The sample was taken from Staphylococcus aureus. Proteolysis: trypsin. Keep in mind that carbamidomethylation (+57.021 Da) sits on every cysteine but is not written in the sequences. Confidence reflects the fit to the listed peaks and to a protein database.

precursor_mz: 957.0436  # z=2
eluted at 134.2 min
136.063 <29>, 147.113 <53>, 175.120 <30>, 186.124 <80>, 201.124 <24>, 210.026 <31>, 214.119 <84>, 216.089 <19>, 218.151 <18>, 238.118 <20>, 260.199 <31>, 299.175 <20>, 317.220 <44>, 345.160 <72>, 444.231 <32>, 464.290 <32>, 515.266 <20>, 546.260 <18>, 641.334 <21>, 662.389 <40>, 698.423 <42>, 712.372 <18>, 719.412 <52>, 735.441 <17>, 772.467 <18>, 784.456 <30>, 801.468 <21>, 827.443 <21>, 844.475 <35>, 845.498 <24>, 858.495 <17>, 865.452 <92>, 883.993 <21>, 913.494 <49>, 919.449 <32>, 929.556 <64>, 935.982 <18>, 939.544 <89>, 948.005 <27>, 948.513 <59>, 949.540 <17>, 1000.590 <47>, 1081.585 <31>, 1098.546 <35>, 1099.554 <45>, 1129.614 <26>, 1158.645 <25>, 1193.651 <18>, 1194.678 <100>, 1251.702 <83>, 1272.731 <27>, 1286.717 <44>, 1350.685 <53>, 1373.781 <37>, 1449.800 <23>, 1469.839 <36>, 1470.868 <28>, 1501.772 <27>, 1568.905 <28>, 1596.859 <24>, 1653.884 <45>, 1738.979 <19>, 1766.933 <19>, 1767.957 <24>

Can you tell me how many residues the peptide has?
18 residues long.

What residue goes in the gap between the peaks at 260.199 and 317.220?
A gap of 57.021 fits glycine (G), residue mass 57.021.

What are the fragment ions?
147.113	y1
186.124	a2
214.119	b2
260.199	y2
317.220	y3
345.160	b3
444.231	b4
464.290	y4
515.266	b5
662.389	y6
719.412	y7
735.441	y14^2
784.456	b7
827.443	b16^2
883.993	b17^2
913.494	b8
948.513	p-NH3^2
1000.590	y10
1081.585	b10
1129.614	y11
1194.678	b11
1251.702	b12
1449.800	b14
1469.839	y14
1568.905	y15
1596.859	b15
1653.884	b16
1738.979	a17
1766.933	b17

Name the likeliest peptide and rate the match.
NVMVALREPALGPTFGIK (90%)

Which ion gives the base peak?
The peak at m/z 1194.678 belongs to b11, i.e. the first 11 residues (NVMVALREPAL), charge 1+.

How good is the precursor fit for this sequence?
theoretical_mz=957.0375; error=+6.4 ppm.